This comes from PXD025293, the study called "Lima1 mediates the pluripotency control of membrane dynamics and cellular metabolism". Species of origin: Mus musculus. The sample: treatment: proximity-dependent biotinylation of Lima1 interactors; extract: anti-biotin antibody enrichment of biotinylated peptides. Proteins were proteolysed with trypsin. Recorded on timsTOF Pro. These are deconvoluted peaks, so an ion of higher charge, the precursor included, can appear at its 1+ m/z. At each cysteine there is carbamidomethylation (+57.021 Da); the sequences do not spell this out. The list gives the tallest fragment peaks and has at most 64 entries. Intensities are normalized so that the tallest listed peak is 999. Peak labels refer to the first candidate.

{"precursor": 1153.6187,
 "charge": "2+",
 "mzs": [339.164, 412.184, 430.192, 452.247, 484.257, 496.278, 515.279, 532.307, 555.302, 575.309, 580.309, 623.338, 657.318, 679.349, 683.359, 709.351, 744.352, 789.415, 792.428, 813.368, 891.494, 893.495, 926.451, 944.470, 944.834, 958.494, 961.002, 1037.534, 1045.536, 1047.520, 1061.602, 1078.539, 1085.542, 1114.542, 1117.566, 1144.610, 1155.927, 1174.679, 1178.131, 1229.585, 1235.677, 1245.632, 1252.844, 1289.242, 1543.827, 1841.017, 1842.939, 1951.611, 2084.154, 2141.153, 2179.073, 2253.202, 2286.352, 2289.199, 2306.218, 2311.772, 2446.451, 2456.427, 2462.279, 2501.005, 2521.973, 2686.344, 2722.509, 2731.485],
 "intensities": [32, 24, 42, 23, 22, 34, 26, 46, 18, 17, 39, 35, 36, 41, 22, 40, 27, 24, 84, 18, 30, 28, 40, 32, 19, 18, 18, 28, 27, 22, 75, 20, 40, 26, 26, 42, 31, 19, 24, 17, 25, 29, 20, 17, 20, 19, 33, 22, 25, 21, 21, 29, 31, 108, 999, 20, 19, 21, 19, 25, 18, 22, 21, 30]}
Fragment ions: 532.307 [y5+], 679.349 [y6+ +M[Oxidation]], 792.428 [y7+ +I], 891.494 [y8+ +V], 1061.602 [y10+ +GL], 1174.679 [y11+ +L], 430.192 [b4+], 657.318 [b6+ +IN], 744.352 [b7+ +S], 944.470 [b9+ +SL], 1245.632 [b12+ +STL], 515.279 [y5-NH3+], 412.184 [b4-H2O+], 813.368 [b8-H2O+], 926.451 [b9-H2O+], 1114.542 [b11-H2O+], 1144.610 [prec-H2O++], 2306.218 [prec+]
Best candidate: ETQAINSSLSTLGLVIM[Oxidation]ALSNK
P(correct): 0.90
Formula: C98H172N26O35S
Precursor error: +1.3 ppm
Matched intensity: 57%
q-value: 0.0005
Order not shown by the fragments: E1-A4, I5-N6, S8-L9, S10-T11, G13-L14, A18-K22